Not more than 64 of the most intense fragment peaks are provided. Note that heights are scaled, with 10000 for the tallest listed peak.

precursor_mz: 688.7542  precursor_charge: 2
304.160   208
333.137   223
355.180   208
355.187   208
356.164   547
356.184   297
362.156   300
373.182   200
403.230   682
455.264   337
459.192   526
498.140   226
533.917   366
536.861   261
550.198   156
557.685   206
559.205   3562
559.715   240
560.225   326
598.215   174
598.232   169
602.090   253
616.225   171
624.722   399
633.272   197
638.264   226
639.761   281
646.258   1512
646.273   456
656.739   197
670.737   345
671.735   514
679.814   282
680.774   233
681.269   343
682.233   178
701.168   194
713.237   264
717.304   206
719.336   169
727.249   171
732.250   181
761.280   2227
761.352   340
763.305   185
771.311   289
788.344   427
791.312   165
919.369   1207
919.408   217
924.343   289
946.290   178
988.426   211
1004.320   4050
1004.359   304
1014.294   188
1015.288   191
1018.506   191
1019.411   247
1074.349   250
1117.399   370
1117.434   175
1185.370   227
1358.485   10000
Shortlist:
1) QMLY[+79.9663]DY[+79.9663]VER (very high)
Chemical formula: C54H83N13O23P2S
Precursor mass error: +1.3 ppm
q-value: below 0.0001
Protein: DNA polymerase delta subunit 3 (POLD3, Q15054)
Species: Homo sapiens
Observed mass: 1375.494 Da
Stretches of unproven order: E8-R9
Peak assignments:
304.160: y2
355.180: b3-H2O
356.164: b3-NH3
403.230: y3
550.198: y7-H2O++
559.205: y7++
598.215: b4-H2O
602.090: int(Y[+79.9663]DY[+79.9663])
616.225: b4
624.722: y8++
639.761: precursor-H3PO4++
646.258: y4
713.237: b5-H2O
761.280: y5
1004.320: y6
1117.399: y7
1185.370: b8-NH3

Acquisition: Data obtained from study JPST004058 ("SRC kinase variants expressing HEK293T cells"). The analysed material came from Homo sapiens. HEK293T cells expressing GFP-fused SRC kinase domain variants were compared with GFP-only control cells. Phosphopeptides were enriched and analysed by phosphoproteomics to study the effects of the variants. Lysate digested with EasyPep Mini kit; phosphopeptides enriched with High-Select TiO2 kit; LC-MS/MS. Digested with trypsin.